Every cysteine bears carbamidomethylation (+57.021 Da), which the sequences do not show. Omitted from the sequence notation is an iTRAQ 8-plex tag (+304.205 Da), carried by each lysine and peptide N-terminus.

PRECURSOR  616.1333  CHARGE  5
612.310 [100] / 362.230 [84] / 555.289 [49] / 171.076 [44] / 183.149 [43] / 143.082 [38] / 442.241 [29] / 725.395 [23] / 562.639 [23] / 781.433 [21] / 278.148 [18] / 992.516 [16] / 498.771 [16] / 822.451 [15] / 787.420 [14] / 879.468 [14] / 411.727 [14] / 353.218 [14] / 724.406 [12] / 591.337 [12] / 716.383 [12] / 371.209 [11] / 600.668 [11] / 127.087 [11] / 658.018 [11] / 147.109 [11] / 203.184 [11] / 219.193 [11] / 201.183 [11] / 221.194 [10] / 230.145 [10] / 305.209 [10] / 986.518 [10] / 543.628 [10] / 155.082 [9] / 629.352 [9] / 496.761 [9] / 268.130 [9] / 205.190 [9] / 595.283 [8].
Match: GPPGSAGTPGKDGLNGLP[+15.9949]GPIGP[+15.9949]P[+15.9949]GPR (0.20); GPP[+15.9949]GSAGTPGKDGLNGLPGPIGP[+15.9949]P[+15.9949]GPR (0.15); anything else (0.65)
Too few site-determining ions to place the modification firmly.
Assigned peaks for the first candidate:
- 442.241: y4
- 555.289: y5
- 278.148: y5++
- 612.310: y6
- 725.395: y7
- 822.451: y8
- 411.727: y8++
- 879.468: y9
- 992.516: y10
- 496.761: y10++
- 362.230: b1
- 595.283: y6-NH3
- 127.087: internal PG-CO
- 143.082: internal P[+15.9949]G-CO
- 155.082: internal PG
- 171.076: internal P[+15.9949]G
- 268.130: internal P[+15.9949]GP

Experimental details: Derived from Capra hircus. Sample details: strain: Anhui white goat; material: ovary; itraq mix: prepubertal and pubertal ovaries. Protease for the digest: trypsin. Acquisition instrument: Q Exactive HF.